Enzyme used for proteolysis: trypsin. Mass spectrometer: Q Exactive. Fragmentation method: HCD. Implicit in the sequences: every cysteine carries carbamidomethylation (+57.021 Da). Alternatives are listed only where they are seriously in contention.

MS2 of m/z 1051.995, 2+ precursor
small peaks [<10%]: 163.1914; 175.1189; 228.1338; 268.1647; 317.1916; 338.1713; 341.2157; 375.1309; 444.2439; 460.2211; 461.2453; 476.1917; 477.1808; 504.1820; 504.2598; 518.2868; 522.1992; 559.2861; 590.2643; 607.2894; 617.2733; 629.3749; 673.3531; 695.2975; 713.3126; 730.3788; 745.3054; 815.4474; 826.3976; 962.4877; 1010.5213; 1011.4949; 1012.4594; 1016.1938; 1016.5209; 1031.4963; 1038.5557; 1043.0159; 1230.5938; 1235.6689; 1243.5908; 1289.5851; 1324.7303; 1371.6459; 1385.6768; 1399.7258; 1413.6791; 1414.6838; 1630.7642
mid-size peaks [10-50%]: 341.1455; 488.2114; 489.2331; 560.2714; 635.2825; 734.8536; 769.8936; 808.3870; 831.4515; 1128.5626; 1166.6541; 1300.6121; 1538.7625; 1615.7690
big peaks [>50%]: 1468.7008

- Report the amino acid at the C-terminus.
  R, that is, arginine.

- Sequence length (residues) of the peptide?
  It has 21 residues.

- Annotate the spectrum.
    175.1189 y1+
  317.1916 y3+
  341.1455 PAGD internal
  375.1309 b4+
  460.2211 a5+
  488.2114 b5+
  607.2894 a6+
  617.2733 b6-H2O+
  629.3749 y6+
  635.2825 b6+
  734.8536 y15++
  808.3870 y16++
  1128.5626 y11+
  1243.5908 y12+
  1300.6121 y13+
  1371.6459 y14+
  1468.7008 y15+
  1615.7690 y16+

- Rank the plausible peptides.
  * GMADLFPAGDPTDADQALAAR (99%)

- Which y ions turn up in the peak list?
  y1, y3, y6, y11, y12, y13, y14, y15 and y16.

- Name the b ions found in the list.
  b4, b5 and b6.

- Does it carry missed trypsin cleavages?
  None.

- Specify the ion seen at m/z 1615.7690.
  The peak at m/z 1615.7690 is y16+: the last 16 residues (FPAGDPTDADQALAAR), charge 1+.